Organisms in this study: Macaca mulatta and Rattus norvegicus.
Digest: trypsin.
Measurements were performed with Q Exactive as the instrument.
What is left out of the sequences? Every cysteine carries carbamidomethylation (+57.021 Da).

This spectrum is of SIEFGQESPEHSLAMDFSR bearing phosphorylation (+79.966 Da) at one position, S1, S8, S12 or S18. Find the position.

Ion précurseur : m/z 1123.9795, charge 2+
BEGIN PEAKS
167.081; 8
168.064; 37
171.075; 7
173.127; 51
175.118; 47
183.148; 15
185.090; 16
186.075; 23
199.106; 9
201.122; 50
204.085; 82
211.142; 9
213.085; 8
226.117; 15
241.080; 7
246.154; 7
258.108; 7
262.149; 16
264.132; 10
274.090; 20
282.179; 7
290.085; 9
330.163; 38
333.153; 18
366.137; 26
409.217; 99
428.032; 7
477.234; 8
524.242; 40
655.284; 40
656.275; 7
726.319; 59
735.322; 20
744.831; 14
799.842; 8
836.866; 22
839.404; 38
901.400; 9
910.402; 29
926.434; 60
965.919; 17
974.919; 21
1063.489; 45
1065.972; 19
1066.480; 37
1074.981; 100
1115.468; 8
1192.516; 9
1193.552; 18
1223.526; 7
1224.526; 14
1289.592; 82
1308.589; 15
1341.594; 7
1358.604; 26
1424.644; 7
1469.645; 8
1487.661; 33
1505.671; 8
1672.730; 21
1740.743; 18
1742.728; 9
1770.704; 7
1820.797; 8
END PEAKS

It is S8, and not S12, that fits y8+ at 926.434, y9+ at 1063.489 and y11+ at 1289.592. S8 accounts for b2+ at 201.122, b3+ at 330.163 and b4+ at 477.234, which S1 cannot do. A fit to y3+ at 409.217, y8+ at 926.434 and y11+ at 1289.592 is obtained with S8 and not with S18. Site = S8; peptide = SIEFGQES[Phospho]PEHSLAMDFSR.

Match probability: 99%
Labelled peaks: a2+ 173.127, y1+ 175.118, b2+ 201.122, int QE 258.108, y2+ 262.149, b3+ 330.163, int FGQ 333.153, y3+ 409.217, b4+ 477.234, y4+ 524.242, y5+ 655.284, y6+ 726.319, y15-H3PO4++ 836.866, y7+ 839.404, y16-H3PO4++ 910.402, y8+ 926.434, y17-H3PO4++ 974.919, y9+ 1063.489, parent-H3PO4++ 1074.981, b11-H3PO4+ 1223.526, y11+ 1289.592, y12-H3PO4+ 1358.604, y13-H3PO4+ 1487.661, y15-H3PO4+ 1672.730, b16-H3PO4+ 1740.743, y15+ 1770.704